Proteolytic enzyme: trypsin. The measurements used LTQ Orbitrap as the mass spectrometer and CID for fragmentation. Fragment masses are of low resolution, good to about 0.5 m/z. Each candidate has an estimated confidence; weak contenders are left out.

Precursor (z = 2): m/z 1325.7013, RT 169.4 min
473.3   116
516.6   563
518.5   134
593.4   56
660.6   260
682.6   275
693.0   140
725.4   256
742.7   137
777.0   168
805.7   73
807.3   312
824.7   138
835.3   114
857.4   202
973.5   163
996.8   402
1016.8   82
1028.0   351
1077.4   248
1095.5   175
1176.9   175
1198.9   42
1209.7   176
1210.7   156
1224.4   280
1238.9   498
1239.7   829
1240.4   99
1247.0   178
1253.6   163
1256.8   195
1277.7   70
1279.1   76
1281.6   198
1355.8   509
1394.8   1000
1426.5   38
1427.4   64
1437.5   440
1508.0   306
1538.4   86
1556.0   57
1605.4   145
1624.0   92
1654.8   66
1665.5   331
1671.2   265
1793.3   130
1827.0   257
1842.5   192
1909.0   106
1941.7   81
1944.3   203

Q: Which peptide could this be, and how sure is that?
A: AHITLGC[Carbamidomethyl]AGDVEAVQTGIDLLEIVR (prob. 99%)

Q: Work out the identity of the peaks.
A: 516.6 (y4), 518.5 (b5-H2O), 593.4 (b6), 725.4 (a7), 742.7 (y6), 824.7 (b8), 857.4 (y7), 996.8 (b10), 1028.0 (y9), 1095.5 (b11), 1224.4 (b12), 1238.9 (b24++), 1239.7 (y11-NH3), 1256.8 (y11), 1277.7 (b13-H2O), 1355.8 (y12), 1394.8 (b14), 1556.0 (y14), 1624.0 (b16), 1827.0 (y17), 1909.0 (b19)

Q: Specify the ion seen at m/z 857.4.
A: At m/z 857.4 the ion is y7, which denotes the last 7 residues (DLLEIVR), charge 1+.